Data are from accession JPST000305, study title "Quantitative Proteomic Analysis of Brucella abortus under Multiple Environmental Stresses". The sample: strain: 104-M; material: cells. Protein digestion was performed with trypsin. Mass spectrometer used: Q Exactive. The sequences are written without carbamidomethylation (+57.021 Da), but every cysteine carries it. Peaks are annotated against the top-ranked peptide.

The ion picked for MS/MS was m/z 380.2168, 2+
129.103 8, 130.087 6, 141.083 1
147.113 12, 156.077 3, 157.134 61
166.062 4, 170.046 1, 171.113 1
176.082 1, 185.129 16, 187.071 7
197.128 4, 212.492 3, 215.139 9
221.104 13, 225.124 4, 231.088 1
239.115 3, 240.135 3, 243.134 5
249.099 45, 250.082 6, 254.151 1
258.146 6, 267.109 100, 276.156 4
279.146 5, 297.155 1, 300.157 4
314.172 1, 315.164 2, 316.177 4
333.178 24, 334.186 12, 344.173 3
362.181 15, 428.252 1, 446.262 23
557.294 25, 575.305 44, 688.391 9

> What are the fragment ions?
mz,ion
147.113,y1
276.156,y2
333.178,y3
446.262,y4
575.305,y5
688.391,y6
185.129,b2
314.172,b3
129.103,y1-H2O
130.087,y1-NH3
258.146,y2-H2O
315.164,y3-H2O
428.252,y4-H2O
557.294,y5-H2O
157.134,a2
171.113,internal LG
187.071,internal GE
215.139,internal LE-CO
225.124,internal LE-H2O
243.134,internal LE
300.157,internal ELG

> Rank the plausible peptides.
ALELGEK
Assignment confidence: 0.99